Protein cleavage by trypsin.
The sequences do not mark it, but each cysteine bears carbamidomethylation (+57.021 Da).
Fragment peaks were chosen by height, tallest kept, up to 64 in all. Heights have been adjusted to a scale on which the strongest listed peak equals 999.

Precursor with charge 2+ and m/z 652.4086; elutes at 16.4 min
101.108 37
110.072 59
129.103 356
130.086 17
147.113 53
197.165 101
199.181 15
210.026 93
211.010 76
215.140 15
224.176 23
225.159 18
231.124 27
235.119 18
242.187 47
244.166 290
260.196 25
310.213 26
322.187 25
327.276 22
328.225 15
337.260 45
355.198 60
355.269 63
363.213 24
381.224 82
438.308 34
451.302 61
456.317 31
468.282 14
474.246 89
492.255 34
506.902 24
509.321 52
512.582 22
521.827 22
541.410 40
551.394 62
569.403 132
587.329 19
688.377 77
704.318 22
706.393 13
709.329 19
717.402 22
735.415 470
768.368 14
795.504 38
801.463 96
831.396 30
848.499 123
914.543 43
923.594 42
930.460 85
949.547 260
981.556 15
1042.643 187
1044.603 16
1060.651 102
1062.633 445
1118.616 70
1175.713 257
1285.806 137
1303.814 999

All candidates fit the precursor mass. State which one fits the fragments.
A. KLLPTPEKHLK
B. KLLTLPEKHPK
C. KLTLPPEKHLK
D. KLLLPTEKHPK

The answer is B.

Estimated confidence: high
Assigned peaks: {"y(1)+": 147.113, "y(2)+": 244.166, "y(3)+": 381.224, "y(4)+": 509.321, "y(6)+": 735.415, "y(7)+": 848.499, "y(8)+": 949.547, "y(9)+": 1062.633, "y(10)+": 1175.713, "b(2)+": 242.187, "b(3)+": 355.269, "b(4)+": 456.317, "b(5)+": 569.403, "b(7)+": 795.504, "b(8)+": 923.594, "b(9)+": 1060.651, "y(1)-H2O+": 129.103, "y(1)-NH3+": 130.086, "y(3)-H2O+": 363.213, "y(6)-H2O+": 717.402, "b(2)-H2O+": 224.176, "b(2)-NH3+": 225.159, "b(3)-H2O+": 337.260, "b(4)-H2O+": 438.308, "b(5)-H2O+": 551.394, "b(9)-H2O+": 1042.643, "b(9)-H2O++": 521.827, "a(1)+": 101.108, "a(3)+": 327.276, "a(5)+": 541.410, "precursor+": 1303.814, "internal LT": 215.140, "internal HP": 235.119, "internal LLT-H2O": 310.213, "internal LLT": 328.225, "internal PEK": 355.198, "internal LPEK": 468.282, "internal PEKH": 492.255, "imm(H)": 110.072}